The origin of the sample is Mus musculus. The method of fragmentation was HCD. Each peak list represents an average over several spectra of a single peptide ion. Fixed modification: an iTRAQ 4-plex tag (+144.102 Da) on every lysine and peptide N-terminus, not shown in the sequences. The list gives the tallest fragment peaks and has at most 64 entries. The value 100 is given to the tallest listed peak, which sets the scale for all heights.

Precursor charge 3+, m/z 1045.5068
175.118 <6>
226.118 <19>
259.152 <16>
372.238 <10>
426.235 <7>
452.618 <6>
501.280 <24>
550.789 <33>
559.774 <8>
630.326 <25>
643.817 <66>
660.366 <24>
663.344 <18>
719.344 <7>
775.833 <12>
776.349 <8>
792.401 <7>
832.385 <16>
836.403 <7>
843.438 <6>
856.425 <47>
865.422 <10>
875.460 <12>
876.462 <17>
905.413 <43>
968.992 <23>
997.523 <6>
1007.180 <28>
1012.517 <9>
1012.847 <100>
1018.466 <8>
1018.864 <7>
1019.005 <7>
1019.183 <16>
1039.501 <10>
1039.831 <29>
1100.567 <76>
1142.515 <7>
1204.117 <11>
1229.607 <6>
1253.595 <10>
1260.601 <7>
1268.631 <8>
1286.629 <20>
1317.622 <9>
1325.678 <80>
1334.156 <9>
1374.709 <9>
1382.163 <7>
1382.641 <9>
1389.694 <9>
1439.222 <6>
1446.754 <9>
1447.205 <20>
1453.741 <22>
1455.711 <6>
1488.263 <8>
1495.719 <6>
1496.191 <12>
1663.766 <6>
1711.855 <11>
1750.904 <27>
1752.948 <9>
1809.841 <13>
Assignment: NLEEGGSMRVS(ph)PSIQPQPQSQPTSLSR
Certainty: 0.98
Modified residues: phosphorylation on S11; Intensity explained: 76%; Backbone bonds with an ion: 13 of 26; Order not shown by the fragments: G5-R9, V10-S11, P12-I14, P16-Q17, P18-Q19, S20-Q21, T23-S26
Explained peaks:
175.118 <6> [y1+]
226.118 <19> [int QP]
259.152 <16> [b1+]
372.238 <10> [b2+]
426.235 <7> [int PSIQ]
452.618 <6> [none]
501.280 <24> [b3+]
550.789 <33> [y10++]
559.774 <8> [b9++]
630.326 <25> [b4+]
643.817 <66> [b11-H3PO4++]
660.366 <24> [y6+]
663.344 <18> [y12++]
719.344 <7> [none]
775.833 <12> [b13-H2O++]
776.349 <8> [b13-NH3++]
792.401 <7> [b14-H3PO4++]
832.385 <16> [b14-H2O++]
836.403 <7> [none]
843.438 <6> [none]
856.425 <47> [b15-H3PO4++]
865.422 <10> [none]
875.460 <12> [y8+]
876.462 <17> [none]
905.413 <43> [b15++]
968.992 <23> [b17-H3PO4++]
997.523 <6> [none]
1007.180 <28> [none]
1012.517 <9> [none]
1012.847 <100> [precursor-H3PO4+++]
1018.466 <8> [none]
1018.864 <7> [none]
1019.005 <7> [none]
1019.183 <16> [none]
1039.501 <10> [precursor-H2O+++]
1039.831 <29> [precursor-NH3+++]
1100.567 <76> [y10+]
1142.515 <7> [none]
1204.117 <11> [y23-H3PO4++]
1229.607 <6> [none]
1253.595 <10> [none]
1260.601 <7> [none]
1268.631 <8> [y24-H3PO4++]
1286.629 <20> [b22++]
1317.622 <9> [y24++]
1325.678 <80> [y12+]
1334.156 <9> [none]
1374.709 <9> [none]
1382.163 <7> [y25++]
1382.641 <9> [none]
1389.694 <9> [y26-H3PO4++]
1439.222 <6> [none]
1446.754 <9> [none]
1447.205 <20> [none]
1453.741 <22> [y13+]
1455.711 <6> [none]
1488.263 <8> [none]
1495.719 <6> [none]
1496.191 <12> [none]
1663.766 <6> [b14-H2O+]
1711.855 <11> [b15-H3PO4+]
1750.904 <27> [y16+]
1752.948 <9> [none]
1809.841 <13> [b15+]